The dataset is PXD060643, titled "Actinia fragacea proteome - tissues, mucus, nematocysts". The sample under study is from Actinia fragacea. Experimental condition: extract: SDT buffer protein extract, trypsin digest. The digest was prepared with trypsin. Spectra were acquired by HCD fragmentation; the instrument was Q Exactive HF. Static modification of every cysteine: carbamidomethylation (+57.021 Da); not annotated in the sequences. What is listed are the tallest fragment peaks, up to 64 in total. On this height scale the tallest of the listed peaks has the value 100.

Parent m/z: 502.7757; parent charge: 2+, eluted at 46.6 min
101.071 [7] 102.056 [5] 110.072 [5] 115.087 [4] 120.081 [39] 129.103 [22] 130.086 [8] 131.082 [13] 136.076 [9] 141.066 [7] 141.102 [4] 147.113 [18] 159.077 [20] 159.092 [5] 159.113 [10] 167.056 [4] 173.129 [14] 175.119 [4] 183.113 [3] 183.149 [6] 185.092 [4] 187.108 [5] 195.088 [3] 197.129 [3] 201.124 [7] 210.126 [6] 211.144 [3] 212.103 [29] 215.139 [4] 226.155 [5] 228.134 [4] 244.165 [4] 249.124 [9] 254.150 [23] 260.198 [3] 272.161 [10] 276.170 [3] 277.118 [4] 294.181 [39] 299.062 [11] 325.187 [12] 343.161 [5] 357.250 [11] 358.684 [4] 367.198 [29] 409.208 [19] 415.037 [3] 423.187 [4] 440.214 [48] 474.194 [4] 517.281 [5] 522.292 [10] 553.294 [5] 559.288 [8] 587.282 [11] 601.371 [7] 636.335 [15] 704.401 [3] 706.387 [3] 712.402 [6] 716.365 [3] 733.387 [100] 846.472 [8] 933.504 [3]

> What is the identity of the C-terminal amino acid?
Lysine, written K.

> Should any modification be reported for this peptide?
No, there is none to report.

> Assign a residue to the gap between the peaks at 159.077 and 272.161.
Spacing 113.084 -> leucine or isoleucine (L/I), residue mass 113.084.

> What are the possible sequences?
{"ASLPNIDFK": "high"}

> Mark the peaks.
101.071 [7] [?] 102.056 [5] [?] 110.072 [5] [?] 115.087 [4] [?] 120.081 [39] [immonium F] 129.103 [22] [y1-H2O] 130.086 [8] [y1-NH3] 131.082 [13] [a2] 136.076 [9] [?] 141.066 [7] [b2-H2O] 141.102 [4] [?] 147.113 [18] [y1] 159.077 [20] [b2] 159.092 [5] [?] 159.113 [10] [?] 167.056 [4] [?] 173.129 [14] [internal SL-CO] 175.119 [4] [?] 183.113 [3] [internal SL-H2O] 183.149 [6] [internal LP-CO] 185.092 [4] [?] 187.108 [5] [?] 195.088 [3] [?] 197.129 [3] [?] 201.124 [7] [internal SL] 210.126 [6] [?] 211.144 [3] [internal LP] 212.103 [29] [internal PN] 215.139 [4] [?] 226.155 [5] [?] 228.134 [4] [internal NI] 244.165 [4] [a3] 249.124 [9] [?] 254.150 [23] [b3-H2O] 260.198 [3] [?] 272.161 [10] [b3] 276.170 [3] [y2-H2O] 277.118 [4] [?] 294.181 [39] [y2] 299.062 [11] [?] 325.187 [12] [internal LPN] 343.161 [5] [internal NID] 357.250 [11] [?] 358.684 [4] [y6-NH3^2] 367.198 [29] [y6^2] 409.208 [19] [y3] 415.037 [3] [?] 423.187 [4] [?] 440.214 [48] [internal PNID] 474.194 [4] [?] 517.281 [5] [?] 522.292 [10] [y4] 553.294 [5] [?] 559.288 [8] [?] 587.282 [11] [internal PNIDF] 601.371 [7] [?] 636.335 [15] [y5] 704.401 [3] [?] 706.387 [3] [?] 712.402 [6] [?] 716.365 [3] [y6-NH3] 733.387 [100] [y6] 846.472 [8] [y7] 933.504 [3] [y8]